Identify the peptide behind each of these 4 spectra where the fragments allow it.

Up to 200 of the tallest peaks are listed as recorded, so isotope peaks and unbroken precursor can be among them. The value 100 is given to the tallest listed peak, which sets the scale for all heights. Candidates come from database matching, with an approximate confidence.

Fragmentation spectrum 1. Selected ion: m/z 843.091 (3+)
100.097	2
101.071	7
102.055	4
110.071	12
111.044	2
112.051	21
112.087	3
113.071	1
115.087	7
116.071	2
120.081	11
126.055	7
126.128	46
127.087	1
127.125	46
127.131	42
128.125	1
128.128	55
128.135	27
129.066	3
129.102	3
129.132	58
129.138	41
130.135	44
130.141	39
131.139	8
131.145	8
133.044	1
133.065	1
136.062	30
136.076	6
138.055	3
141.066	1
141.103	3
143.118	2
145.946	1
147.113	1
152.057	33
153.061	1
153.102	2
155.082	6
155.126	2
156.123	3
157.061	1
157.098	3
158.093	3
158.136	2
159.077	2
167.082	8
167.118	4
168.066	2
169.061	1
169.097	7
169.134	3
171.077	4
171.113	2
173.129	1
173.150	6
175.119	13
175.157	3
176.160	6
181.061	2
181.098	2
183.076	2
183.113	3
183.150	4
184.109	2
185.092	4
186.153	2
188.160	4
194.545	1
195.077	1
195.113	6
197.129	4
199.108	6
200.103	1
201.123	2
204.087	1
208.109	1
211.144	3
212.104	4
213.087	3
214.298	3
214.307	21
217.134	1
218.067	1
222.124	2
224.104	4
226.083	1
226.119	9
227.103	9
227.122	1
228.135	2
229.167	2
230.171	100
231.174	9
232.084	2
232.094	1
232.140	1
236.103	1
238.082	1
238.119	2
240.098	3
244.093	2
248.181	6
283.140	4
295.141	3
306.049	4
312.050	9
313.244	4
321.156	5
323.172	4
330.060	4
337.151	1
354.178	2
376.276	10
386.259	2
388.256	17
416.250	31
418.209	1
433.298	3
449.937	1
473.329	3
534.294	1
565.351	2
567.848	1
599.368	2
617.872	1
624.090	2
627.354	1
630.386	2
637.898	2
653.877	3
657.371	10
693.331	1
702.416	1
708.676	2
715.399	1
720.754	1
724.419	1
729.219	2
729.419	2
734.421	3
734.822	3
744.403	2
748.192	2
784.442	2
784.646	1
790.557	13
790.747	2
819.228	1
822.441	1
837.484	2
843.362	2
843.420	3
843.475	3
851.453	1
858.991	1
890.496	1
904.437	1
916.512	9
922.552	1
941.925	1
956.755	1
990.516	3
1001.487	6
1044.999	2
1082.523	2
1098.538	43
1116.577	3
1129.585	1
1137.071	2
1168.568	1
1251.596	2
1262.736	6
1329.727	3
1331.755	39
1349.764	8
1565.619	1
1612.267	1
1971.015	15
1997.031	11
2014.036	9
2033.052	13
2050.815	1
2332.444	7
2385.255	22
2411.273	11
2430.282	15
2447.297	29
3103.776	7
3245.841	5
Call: [TMT6plex]-WPFSGK[TMT6plex]TS[Phospho]PPC[Carbamidomethyl]SPANLSR - probable, 90%
Modifications: a TMT 6/10/11-plex tag on the N-terminus, a TMT 6/10/11-plex tag on K6, phosphorylation on S8 and carbamidomethylation on C11; Taxon: Homo sapiens; Measured neutral mass: 2526.251 Da
Fragment annotation:
mz,ion
175.12,y1 +R
657.37,y6
744.40,y7 +S
904.44,y8 +C[Carbamidomethyl]
1001.49,y9 +P
1098.54,y10 +P
416.25,b1 +[TMT6plex]-W
1262.74,b7
158.09,y1-NH3
2014.04,y17-H3PO4
1331.76,b8-H3PO4
1168.57,b17-NH3²⁺
388.26,a1
283.14,internal PAN
112.09,immonium R-NH3
120.08,immonium F
133.04,immonium C(cam)
230.17,intact tag
126.13,reporter
127.13,reporter
127.13,reporter
128.13,reporter
128.13,reporter
128.14,reporter
129.13,reporter
129.14,reporter
130.14,reporter
130.14,reporter
131.14,reporter
131.15,reporter
231.17,intact tag+i

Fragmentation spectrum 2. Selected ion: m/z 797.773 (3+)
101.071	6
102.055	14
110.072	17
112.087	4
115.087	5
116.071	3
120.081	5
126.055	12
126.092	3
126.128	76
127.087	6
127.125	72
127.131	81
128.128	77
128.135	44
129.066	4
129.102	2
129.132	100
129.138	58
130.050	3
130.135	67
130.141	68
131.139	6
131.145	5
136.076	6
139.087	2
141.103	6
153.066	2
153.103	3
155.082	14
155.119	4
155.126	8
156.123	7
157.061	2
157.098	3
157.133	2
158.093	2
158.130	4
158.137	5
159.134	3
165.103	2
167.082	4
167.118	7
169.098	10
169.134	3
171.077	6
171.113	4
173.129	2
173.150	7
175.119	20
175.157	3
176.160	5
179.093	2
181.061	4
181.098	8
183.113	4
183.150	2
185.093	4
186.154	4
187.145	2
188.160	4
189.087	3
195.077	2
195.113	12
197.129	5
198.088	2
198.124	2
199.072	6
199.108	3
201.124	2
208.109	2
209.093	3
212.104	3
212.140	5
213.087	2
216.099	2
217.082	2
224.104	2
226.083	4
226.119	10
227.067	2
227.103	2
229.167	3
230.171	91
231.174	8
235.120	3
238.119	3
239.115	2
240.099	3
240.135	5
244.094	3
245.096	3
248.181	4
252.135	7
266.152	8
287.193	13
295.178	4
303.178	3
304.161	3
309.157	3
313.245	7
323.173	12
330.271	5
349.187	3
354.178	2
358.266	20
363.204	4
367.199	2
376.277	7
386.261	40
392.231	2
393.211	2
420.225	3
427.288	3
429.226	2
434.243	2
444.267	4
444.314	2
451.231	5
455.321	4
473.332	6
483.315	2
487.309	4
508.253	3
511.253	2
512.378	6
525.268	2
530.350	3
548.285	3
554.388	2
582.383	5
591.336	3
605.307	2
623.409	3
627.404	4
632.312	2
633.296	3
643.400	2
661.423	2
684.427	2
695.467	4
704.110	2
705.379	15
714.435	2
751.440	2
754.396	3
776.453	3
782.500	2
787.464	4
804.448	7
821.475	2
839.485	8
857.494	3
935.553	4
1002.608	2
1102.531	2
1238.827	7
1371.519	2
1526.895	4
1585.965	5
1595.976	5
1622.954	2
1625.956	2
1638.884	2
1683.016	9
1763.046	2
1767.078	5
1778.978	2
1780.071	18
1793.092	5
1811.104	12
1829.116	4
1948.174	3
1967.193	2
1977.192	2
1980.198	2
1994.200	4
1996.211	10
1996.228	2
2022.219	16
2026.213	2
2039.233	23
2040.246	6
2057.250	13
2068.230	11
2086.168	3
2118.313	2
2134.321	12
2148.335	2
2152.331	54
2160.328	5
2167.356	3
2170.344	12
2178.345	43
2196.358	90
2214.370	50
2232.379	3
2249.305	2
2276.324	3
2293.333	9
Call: [TMT6plex]-GVPVISVK[TMT6plex]TS[Phospho]GS[Phospho]K[TMT6plex]ER - possible, 45% or [TMT6plex]-GVPVIS[Phospho]VK[TMT6plex]TSGS[Phospho]K[TMT6plex]ER - unlikely, 20% or [TMT6plex]-GVPVISVK[TMT6plex]T[Phospho]SGS[Phospho]K[TMT6plex]ER - unlikely, 15% or another sequence or form - unlikely, 20%
Positional isomers that this scan does not fully resolve.
Measured neutral mass: 2390.297 Da
Fragment annotation (first sequence):
mz,ion
175.12,y1 +R
304.16,y2 +E
661.42,y3 +K[TMT6plex]
287.19,b1 +[TMT6plex]-G
386.26,b2 +V
483.32,b3 +P
582.38,b4 +V
695.47,b5 +I
782.50,b6 +S
1238.83,b8 +VK[TMT6plex]
158.09,y1-NH3
787.46,y5-H3PO4
358.27,a2
455.32,a3
554.39,a4
102.06,immonium E
112.09,immonium R-NH3
230.17,intact tag
126.13,reporter
127.13,reporter
127.13,reporter
128.13,reporter
128.14,reporter
129.13,reporter
129.14,reporter
130.14,reporter
130.14,reporter
131.14,reporter
131.15,reporter
231.17,intact tag+i

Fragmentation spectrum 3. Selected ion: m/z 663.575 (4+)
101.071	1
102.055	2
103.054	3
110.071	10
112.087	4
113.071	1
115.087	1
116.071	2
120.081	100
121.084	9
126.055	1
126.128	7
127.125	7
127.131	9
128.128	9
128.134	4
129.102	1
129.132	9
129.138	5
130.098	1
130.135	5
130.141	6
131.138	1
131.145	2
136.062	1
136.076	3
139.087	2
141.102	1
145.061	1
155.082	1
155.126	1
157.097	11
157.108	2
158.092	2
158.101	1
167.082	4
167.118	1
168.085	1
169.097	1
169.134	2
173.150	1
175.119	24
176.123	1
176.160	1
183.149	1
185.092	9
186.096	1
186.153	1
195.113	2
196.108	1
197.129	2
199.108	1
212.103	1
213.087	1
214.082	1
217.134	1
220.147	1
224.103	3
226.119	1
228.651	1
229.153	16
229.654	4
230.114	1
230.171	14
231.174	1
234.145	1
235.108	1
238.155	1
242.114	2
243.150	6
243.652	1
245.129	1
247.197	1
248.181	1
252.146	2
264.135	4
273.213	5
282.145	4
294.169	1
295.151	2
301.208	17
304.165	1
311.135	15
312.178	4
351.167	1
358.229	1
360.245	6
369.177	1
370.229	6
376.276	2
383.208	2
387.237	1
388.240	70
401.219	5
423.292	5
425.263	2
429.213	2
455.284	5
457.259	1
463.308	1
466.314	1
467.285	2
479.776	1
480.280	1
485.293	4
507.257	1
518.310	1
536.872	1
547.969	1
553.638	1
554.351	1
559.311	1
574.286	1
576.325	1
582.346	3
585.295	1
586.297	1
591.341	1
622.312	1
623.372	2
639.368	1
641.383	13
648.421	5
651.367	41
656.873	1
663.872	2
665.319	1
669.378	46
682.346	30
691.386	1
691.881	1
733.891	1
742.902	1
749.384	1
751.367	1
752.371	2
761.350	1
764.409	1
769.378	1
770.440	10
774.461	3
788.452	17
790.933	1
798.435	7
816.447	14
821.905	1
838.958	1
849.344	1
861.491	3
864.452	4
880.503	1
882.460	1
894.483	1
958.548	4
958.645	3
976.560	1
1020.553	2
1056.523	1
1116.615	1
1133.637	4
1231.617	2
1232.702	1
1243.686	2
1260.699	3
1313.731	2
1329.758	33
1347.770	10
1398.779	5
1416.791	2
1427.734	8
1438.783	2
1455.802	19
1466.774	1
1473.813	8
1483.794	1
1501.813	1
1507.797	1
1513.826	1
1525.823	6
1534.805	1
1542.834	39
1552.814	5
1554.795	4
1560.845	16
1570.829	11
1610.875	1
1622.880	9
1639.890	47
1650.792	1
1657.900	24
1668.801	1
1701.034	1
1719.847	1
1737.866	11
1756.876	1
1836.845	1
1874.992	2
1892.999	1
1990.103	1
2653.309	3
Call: [TMT6plex]-ASPPSFPS[Phospho]GSPVLRLS[Phospho]PC[Carbamidomethyl]LHR - probable, 90%
Modifications: a TMT 6/10/11-plex tag on the N-terminus, phosphorylation on S8, phosphorylation on S16 and carbamidomethylation on C18; Taxon: Homo sapiens; Measured neutral mass: 2650.271 Da
Fragment annotation:
mz,ion
175.12,y1 +R
312.18,y2 +H
425.26,y3 +L
585.30,y4 +C[Carbamidomethyl]
682.35,y5 +P
849.34,y6 +S[Phospho]
1231.62,y9 +LRL
1427.73,y11 +PV
301.21,b1 +[TMT6plex]-A
388.24,b2 +S
485.29,b3 +P
582.35,b4 +P
669.38,b5 +S
816.45,b6 +F
157.11,y1-H2O
158.09,y1-NH3
294.17,y2-H2O
295.15,y2-NH3
665.32,y5-NH3
751.37,y6-H3PO4
864.45,y7-H3PO4
1020.55,y8-H3PO4
1133.64,y9-H3PO4
1232.70,y10-H3PO4
1329.76,y11-H3PO4
1416.79,y12-H3PO4
1473.81,y13-H3PO4
1737.87,y15-H3PO4
370.23,b2-H2O
467.29,b3-H2O
651.37,b5-H2O
798.44,b6-H2O
273.21,a1
360.25,a2
554.35,a4
641.38,a5
788.45,a6
145.06,internal GS
157.10,internal SP-CO
167.08,internal SP-H2O
167.12,internal PP-CO
169.13,internal PV-CO
185.09,internal SP
195.11,internal PP
197.13,internal PV
217.13,internal FP-CO
224.10,internal GSP-H2O
235.11,internal SF
242.11,internal GSP
245.13,internal FP
264.14,internal SPP-H2O
282.15,internal SPP
369.18,internal SPPS
429.21,internal PPSF
466.31,internal PVLR
110.07,immonium H
112.09,immonium R-NH3
120.08,immonium F
230.17,intact tag
126.13,reporter
127.13,reporter
127.13,reporter
128.13,reporter
128.13,reporter
129.13,reporter
129.14,reporter
130.14,reporter
130.14,reporter
131.14,reporter
131.15,reporter
121.08,immonium F+i
158.10,internal SP-CO+i
168.09,internal SP-H2O+i
176.12,y1+i
186.10,internal SP+i
231.17,intact tag+i

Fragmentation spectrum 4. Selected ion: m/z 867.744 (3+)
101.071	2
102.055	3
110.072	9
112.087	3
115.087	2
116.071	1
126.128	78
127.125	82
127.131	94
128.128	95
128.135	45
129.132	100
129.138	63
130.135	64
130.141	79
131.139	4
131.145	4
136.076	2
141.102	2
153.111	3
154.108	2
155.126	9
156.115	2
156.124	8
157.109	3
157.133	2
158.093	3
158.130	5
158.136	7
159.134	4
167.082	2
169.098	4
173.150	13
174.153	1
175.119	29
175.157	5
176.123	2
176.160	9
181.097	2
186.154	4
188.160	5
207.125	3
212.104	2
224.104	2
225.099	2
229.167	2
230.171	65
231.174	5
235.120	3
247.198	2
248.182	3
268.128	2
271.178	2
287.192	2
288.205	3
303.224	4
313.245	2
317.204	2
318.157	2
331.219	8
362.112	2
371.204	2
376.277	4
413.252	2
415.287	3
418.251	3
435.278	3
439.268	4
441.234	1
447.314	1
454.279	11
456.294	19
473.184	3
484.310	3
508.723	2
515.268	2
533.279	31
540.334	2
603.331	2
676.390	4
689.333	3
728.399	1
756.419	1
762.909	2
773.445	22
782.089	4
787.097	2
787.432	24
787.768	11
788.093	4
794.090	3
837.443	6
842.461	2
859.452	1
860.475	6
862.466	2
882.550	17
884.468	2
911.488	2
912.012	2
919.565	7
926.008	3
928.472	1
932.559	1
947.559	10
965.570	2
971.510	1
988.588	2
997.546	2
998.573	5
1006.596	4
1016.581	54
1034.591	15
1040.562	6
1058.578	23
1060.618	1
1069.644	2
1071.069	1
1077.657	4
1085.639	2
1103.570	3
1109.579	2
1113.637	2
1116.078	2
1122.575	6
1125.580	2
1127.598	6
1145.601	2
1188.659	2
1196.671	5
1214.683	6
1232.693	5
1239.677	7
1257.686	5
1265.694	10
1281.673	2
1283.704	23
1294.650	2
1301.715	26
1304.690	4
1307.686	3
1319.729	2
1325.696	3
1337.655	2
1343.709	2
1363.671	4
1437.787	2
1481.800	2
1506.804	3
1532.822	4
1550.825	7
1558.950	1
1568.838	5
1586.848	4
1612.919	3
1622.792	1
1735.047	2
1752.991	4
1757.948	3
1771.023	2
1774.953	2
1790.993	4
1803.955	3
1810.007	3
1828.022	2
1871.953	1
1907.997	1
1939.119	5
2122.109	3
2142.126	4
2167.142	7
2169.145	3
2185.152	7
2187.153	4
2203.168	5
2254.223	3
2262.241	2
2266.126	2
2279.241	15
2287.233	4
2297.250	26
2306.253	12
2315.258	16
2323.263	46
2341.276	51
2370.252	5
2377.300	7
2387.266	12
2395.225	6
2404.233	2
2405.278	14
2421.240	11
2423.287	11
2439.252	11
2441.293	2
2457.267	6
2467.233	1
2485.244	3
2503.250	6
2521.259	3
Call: [TMT6plex]-TSDGK[TMT6plex]SPTS[Phospho]PTS[Phospho]PHM[Oxidation]PALR - likely, 65% or [TMT6plex]-TSDGK[TMT6plex]SPTSPT[Phospho]S[Phospho]PHM[Oxidation]PALR - unlikely, 15% or [TMT6plex]-TSDGK[TMT6plex]SPTS[Phospho]PT[Phospho]SPHM[Oxidation]PALR - unlikely, 15%
Positional isomers that this scan does not fully resolve.
Taxon: Homo sapiens; Measured neutral mass: 2600.210 Da
Fragment annotation (first sequence):
mz,ion
175.12,y1 +R
288.21,y2 +L
456.29,y4 +PA
603.33,y5 +M[Oxidation]
837.44,y7 +PH
331.22,b1 +[TMT6plex]-T
418.25,b2 +S
533.28,b3 +D
947.56,b5 +GK[TMT6plex]
1034.59,b6 +S
1232.69,b8 +PT
157.11,y1-H2O
158.09,y1-NH3
271.18,y2-NH3
439.27,y4-NH3
676.39,y6-CH4SO
773.45,y7-CH4SO
515.27,b3-H2O
1016.58,b6-H2O
1113.64,b7-H2O
1214.68,b8-H2O
1301.72,b9-H3PO4
303.22,a1
919.57,a5
1006.60,a6
110.07,immonium H
112.09,immonium R-NH3
230.17,intact tag
126.13,reporter
127.13,reporter
127.13,reporter
128.13,reporter
128.14,reporter
129.13,reporter
129.14,reporter
130.14,reporter
130.14,reporter
131.14,reporter
131.15,reporter
176.12,y1+i
231.17,intact tag+i

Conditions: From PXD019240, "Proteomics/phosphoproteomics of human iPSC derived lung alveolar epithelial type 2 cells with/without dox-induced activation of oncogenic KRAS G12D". The sample originates from Homo sapiens. The digesting enzyme was trypsin. The experiment used Q Exactive HF-X as its mass spectrometer. Peaks come from MaxQuant's processed lists, in which most multiply charged fragments are given as 1+.